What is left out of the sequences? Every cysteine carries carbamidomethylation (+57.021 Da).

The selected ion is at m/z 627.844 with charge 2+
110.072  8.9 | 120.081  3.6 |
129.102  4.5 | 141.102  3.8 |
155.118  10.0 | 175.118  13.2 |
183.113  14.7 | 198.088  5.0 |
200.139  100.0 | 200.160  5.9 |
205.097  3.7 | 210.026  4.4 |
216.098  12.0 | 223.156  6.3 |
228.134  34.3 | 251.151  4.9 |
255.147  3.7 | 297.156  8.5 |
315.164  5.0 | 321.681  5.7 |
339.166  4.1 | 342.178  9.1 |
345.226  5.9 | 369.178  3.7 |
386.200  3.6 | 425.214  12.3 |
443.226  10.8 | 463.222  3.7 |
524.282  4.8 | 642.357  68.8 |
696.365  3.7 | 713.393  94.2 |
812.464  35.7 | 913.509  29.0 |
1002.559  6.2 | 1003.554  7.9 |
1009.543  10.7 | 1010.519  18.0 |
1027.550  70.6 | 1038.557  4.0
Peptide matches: none found
Measured neutral mass: 1253.673 Da

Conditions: The digesting enzyme was trypsin.